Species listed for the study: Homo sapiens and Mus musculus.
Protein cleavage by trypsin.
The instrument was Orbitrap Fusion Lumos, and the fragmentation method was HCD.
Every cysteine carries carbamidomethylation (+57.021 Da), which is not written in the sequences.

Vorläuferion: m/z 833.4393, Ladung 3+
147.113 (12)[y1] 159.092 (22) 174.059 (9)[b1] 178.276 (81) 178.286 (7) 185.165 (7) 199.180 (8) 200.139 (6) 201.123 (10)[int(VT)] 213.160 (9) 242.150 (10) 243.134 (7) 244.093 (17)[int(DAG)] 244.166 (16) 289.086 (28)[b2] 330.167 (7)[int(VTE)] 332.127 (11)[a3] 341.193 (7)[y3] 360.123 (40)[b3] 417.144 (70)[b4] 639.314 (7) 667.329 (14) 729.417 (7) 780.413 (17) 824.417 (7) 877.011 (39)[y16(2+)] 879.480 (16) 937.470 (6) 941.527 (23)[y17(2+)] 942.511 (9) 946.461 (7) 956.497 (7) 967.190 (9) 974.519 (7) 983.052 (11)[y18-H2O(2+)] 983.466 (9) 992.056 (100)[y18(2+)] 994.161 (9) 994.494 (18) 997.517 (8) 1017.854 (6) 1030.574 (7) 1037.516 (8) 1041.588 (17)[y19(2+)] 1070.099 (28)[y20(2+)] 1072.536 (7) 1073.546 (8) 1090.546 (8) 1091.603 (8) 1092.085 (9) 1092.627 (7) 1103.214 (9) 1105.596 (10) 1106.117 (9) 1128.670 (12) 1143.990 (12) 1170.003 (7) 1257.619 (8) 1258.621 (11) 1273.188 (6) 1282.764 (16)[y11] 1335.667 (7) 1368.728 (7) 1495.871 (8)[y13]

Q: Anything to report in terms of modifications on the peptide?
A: Yes, modified as follows: acetylation on the N-terminus.

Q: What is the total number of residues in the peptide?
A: 23 residues in total.

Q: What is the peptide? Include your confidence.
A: (ac)-MDAGVTESGLNVTLTIRLLMHGK
Confidence: 99%
Probably co-isolated: GAWSNVLRGMGGAFVLVLYDEIK, 3+, precursor 832.44. Ions: 667.329 = y5, 780.413 = y6, 879.480 = y7, 1072.536 = b10, 1257.619 = b13